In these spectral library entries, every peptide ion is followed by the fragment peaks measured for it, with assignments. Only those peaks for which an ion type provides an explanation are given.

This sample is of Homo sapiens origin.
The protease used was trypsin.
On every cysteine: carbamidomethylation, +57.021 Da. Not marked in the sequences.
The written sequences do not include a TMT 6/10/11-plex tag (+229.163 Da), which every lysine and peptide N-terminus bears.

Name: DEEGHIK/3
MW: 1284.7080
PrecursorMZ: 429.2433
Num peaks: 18
102.055 3 imm. E
110.072 100 imm. H
167.093 6 int(GH-CO)
195.088 5 int(GH)
230.170 31 whole tag
345.197 9 b1
376.276 47 y1
446.245 6 a2
474.239 14 b2
489.360 33 y2
575.287 6 a3
603.282 20 b3
626.413 1 y3
632.310 5 a4
642.287 1 b4-H2O
660.303 39 b4
769.364 5 a5
797.365 3 b5
ID confidence: almost certain

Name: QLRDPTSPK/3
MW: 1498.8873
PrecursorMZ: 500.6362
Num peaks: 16
230.170 83 whole tag
237.169 6 y2²⁺
314.211 5 b3²⁺
330.233 5 a1
358.230 26 b1
371.724 31 b4²⁺
376.275 59 y1
471.311 25 b2
473.329 100 y2
560.359 34 y3
610.388 7 b3-NH3
661.406 6 y4
725.414 57 b4-NH3
742.436 8 b4
758.459 46 y5
1009.570 5 b7-H2O
ID confidence: almost certain